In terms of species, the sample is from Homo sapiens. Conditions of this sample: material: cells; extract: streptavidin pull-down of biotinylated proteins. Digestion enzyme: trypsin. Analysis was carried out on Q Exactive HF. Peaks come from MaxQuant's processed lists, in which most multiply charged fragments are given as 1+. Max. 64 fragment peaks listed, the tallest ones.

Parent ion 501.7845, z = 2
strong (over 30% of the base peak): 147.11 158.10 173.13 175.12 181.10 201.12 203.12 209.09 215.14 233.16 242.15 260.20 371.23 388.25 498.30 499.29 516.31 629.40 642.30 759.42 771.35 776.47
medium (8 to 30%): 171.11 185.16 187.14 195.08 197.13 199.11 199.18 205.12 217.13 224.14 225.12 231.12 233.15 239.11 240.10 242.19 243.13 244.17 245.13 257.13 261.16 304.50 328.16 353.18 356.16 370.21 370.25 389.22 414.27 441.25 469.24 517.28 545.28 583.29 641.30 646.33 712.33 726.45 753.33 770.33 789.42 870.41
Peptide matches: {"EPFLQQLK": "firm"}
Modifications: none | Molecular formula: C47H75N11O13 | Monoisotopic mass: 1001.5546 Da | Matched intensity: 38% | Backbone bonds with an ion: 6 of 7 | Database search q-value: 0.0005 | From protein: Eukaryotic translation initiation factor 3 subunit L (EIF3L, Q9Y262) | Species: Homo sapiens | Order not shown by the fragments: E1-P2
What each peak is:
- 147.11: y1
- 199.11: a2
- 209.09: b2-H2O
- 242.19: y2-H2O
- 260.20: y2
- 356.16: b3-H2O
- 370.21: internal LQQ
- 370.25: y3-H2O
- 371.23: y3-NH3
- 388.25: y3
- 389.22: internal FLQ
- 469.24: b4-H2O
- 498.30: y4-H2O
- 499.29: y4-NH3
- 516.31: y4
- 517.28: internal FLQQ
- 629.40: y5
- 776.47: y6